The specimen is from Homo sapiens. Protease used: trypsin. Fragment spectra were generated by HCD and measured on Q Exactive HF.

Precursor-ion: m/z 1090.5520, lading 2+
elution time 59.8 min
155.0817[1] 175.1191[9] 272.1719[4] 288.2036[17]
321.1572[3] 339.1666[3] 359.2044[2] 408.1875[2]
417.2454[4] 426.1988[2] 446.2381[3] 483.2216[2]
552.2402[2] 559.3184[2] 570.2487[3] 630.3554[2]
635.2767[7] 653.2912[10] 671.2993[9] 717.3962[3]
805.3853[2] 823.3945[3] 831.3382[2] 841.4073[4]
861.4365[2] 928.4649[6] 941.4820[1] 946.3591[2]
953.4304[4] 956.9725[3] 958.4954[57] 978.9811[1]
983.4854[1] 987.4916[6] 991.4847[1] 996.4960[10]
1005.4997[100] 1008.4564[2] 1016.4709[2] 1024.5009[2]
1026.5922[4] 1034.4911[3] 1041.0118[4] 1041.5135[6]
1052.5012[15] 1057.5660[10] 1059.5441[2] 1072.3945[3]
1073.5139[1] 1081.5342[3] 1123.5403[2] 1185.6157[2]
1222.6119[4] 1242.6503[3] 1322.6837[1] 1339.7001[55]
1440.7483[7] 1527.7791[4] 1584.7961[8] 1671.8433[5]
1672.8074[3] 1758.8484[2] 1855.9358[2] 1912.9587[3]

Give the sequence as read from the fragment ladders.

The neutral mass of the precursor (m/z 1090.5520, 2+) is 2179.089 Da.

y series read C-terminus first; origin at water plus a proton (19.018):
y1 175.1191: +156.1013 = R
y2 272.1719: +97.0528 = P
y3 359.2044: +87.0325 = S
y4 446.2381: +87.0337 = S
y5 559.3184: +113.0803 = L/I
y6 630.3554: +71.0370 = A
y7 717.3962: +87.0408 = S
y9 861.4365: +144.0403 = maybe G + S; order not shown
y10 958.4954: +97.0589 = P
y11 1057.5660: +99.0706 = V
y12 1185.6157: +128.0497 = Q
y13 1242.6503: +57.0346 = G
y14 1339.7001: +97.0498 = P
y15 1440.7483: +101.0482 = T
y16 1527.7791: +87.0308 = S
y17 1584.7961: +57.0170 = G
y18 1671.8433: +87.0472 = S
y20 1855.9358: +184.0925 = maybe P + S; order not shown
y21 1912.9587: +57.0229 = G
From the final y ion to the full peptide (MH+): 267.14 = a stretch that the mass alone does not identify

Starting from a proton (1.007), the b series reads from the N-terminus:
b(n) 841.4073: +840.4000 = a stretch that the mass alone does not identify
b(n) 1123.5403: +282.1330 = a stretch that the mass alone does not identify
b(n) 1222.6119: +99.0716 = V

That gives <267.14>G<184.0925>SGSTPGQVP<144.0403>SALSSPR; these steps do not settle the rest. I and L are not distinguished.

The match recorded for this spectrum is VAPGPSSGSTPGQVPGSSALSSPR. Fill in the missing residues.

VAP weighs 267.158, for the gap of 267.14.
PS weighs 184.085, for the gap of 184.0925.
GS weighs 144.053, for the gap of 144.0403.
The peptide's calculated mass is 2179.087 Da.

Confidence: near certain, 99%
Peak annotations: int. PG (155.08), y1 (175.12), y2 (272.17), int. PGPS (339.17), y3 (359.20), int. PGPSS (426.20), y4 (446.24), int. PGPSSG (483.22), y5 (559.32), y6 (630.36), y7 (717.40), b10-H2O (823.39), b10 (841.41), y9 (861.44), y20++ (928.46), y10-NH3 (941.48), y21++ (956.97), y10 (958.50), y22-H2O++ (996.50), y22++ (1005.50), y23++ (1041.01), y23++ iso1 (1041.51), y11 (1057.57), precursor-H2O++ (1081.53), b13 (1123.54), y12 (1185.62), b14 (1222.61), y13 (1242.65), y14-NH3 (1322.68), y14 (1339.70), y15 (1440.75), y16 (1527.78), y17 (1584.80), y18 (1671.84), y19 (1758.85), y20 (1855.94), y21 (1912.96)